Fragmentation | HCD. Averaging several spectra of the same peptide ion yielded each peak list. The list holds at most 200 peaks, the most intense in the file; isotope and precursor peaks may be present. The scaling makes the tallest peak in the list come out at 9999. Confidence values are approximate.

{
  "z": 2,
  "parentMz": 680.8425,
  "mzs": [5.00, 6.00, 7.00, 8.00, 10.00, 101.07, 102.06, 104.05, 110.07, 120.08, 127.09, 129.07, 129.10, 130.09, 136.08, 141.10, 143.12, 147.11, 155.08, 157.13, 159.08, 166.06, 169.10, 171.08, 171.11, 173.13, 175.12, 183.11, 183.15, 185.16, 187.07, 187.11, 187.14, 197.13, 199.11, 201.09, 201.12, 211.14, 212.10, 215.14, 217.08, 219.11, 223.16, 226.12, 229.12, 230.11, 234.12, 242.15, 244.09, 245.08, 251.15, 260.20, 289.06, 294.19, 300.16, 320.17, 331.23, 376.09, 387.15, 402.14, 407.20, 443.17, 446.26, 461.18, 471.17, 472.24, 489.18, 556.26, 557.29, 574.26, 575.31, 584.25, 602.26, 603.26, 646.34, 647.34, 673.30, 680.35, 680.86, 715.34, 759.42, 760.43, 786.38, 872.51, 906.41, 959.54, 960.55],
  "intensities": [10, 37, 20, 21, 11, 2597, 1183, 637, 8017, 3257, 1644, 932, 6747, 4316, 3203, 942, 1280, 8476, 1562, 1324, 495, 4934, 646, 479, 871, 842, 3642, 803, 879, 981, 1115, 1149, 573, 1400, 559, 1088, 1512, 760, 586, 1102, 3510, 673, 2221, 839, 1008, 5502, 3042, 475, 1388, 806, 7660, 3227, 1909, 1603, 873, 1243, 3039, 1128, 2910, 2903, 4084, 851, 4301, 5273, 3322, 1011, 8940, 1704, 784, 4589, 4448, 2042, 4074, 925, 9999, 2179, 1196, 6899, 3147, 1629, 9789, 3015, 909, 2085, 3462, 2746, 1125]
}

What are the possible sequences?
IHC[Trioxidation]SILAEDAIK
Assignment confidence: confident, 99%

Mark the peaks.
646.34	y6
759.42	y7
489.18	b4
147.11	y1
110.07	imm H
251.15	b2
129.10	y1-H2O
461.18	a4
574.26	a5
575.31	y5
130.09	y1-NH3
446.26	y4
602.26	b5
217.08	internal ED-CO
471.17	b4-H2O
260.20	y2
331.23	y3
760.43	y7 isotope
387.15	internal AEDA
402.14	b3
959.54	y9
223.16	a2
647.34	y6 isotope
872.51	y8
584.25	b5-H2O
289.06	internal HC[Trioxidation]
715.34	b6
201.12	internal SI
102.06	imm E
376.09	internal HC[Trioxidation]S
960.55	y9 isotope
187.07	internal DA
201.09	internal AE
603.26	b5 isotope
786.38	b7
300.16	internal DAI
173.13	internal SI-CO
245.08	internal ED
183.11	internal SI-H2O
557.29	y5-H2O
159.08	internal DA-CO

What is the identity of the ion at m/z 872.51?
m/z: 872.51 | Ion: y8 | Description: the last 8 residues (ILAEDAIK), charge 1+

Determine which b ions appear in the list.
b2, b3, b4, b5, b6 and b7.

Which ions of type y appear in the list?
y1, y2, y3, y4, y5, y6, y7, y8 and y9.